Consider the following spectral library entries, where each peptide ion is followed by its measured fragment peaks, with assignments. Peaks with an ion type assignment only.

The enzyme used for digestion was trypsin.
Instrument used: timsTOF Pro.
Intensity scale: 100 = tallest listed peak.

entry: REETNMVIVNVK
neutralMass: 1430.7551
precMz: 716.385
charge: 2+
MZ: [1431.757,1285.660,1186.586,1072.541,1044.546,973.470,945.478,860.389,832.396,761.323,733.327,707.373,643.328,630.282,487.240,459.290,360.223,343.194]
int: [100,1,4,5,2,6,2,9,3,6,1,2,1,3,2,1,2,2]
ann: ["prec","b11","b10","b9","a9","b8","a8","b7","a7","b6","a6","prec-H2O^2","b11^2","b5","b8^2","y4","y3","y3-NH3"]
How sure: firm

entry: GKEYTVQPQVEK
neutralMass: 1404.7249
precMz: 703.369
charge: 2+
MZ: [1405.729,1220.608,1091.565,1013.494,928.508,910.508,827.454,806.403,788.390,728.388,711.365,710.379,660.324,600.332,583.313,579.278,561.266,522.251,503.282,486.252,375.224,315.164,297.155,293.114]
int: [100,18,17,2,21,3,24,19,7,4,13,2,3,51,5,10,2,3,2,2,9,7,6,2]
ann: ["prec","y10","y9","b9-H2O","y8","y8-H2O","y7","b7","b7-H2O","y6","y6-NH3","y6-H2O","b6-H2O","y5","y5-NH3","b5","b5-H2O","int KEYT","y4","y4-NH3","y3","b3","b3-H2O","int EY"]
How sure: firm

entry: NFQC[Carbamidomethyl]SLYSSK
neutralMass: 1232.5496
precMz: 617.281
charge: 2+
MZ: [972.441,955.417,954.421,844.382,826.365,684.352,597.320,489.209,484.239,321.172,276.132]
int: [41,62,15,100,15,72,23,17,63,69,12]
ann: ["y8","y8-NH3","y8-H2O","y7","y7-H2O","y6","y5","int QC[Carbamidomethyl]SL","y4","y3","int FQ"]
How sure: firm

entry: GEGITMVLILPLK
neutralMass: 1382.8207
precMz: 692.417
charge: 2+
MZ: [1197.758,1027.655,926.602,801.417,795.569,783.399,696.500,688.333,683.414,670.326,583.417,470.333,458.219,457.280,452.323,445.247,440.211,357.248,332.163]
int: [15,100,60,7,64,14,56,6,20,11,17,16,5,10,5,7,10,25,4]
ann: ["y11","y9","y8","b8","y7","b8-H2O","y6","b7","prec-H2O^2","b7-H2O","y5","y4","b5","int MVLI","y4-H2O","int ITMV","b5-H2O","y3","int TMV"]
How sure: firm